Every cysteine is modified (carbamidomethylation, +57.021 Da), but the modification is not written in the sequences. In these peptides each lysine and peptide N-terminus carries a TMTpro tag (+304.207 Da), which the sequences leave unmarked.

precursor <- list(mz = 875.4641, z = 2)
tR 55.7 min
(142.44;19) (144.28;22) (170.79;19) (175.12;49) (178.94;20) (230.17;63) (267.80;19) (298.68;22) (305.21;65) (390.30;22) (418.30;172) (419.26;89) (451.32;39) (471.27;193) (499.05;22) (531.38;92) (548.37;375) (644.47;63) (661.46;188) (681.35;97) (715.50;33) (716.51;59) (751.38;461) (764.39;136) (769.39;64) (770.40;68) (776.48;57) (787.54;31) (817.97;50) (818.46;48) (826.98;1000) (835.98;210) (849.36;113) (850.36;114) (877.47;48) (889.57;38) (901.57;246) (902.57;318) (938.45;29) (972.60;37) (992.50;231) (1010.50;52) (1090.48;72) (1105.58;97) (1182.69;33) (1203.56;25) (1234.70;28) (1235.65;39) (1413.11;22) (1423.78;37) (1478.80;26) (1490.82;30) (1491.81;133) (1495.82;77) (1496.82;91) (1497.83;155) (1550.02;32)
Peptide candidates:
1) LLLAADPGGS(ph)PAQR (prob. 99%)
PTMs: phosphorylation on S10
Formula: C67[13C]7H126N19[15N]2O25P
Precursor mass error: -0.6 ppm
Intensity explained: 27%
Backbone bonds with an ion: 7 of 13
Precursor neutral mass: 1748.914 Da
Residues whose order the peaks leave open: A5-D6, P7-S10, P11-Q13
Assignments: [(175.12, "y_1"), (305.21, "tag ion"), (390.30, "a_1"), (418.30, "b_1"), (471.27, "y_4"), (531.38, "b_2"), (644.47, "b_3"), (715.50, "b_4"), (751.38, "y_8-H3PO4"), (849.36, "y_8"), (850.36, "y_8 isotope"), (901.57, "b_6")]

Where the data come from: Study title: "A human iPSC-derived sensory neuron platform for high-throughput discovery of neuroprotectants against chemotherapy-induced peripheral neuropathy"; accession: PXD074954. The sample under study is from Homo sapiens. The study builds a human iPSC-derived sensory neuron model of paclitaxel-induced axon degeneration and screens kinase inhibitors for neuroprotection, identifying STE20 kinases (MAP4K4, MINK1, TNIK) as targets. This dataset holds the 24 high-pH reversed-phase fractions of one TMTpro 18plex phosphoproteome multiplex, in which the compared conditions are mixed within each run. Experimental condition: run type: fraction series; extract: Fe-NTA phosphopeptide enrichment; fraction: 24. Protein cleavage by trypsin. Fragment spectra were generated by HCD and measured on Orbitrap Ascend.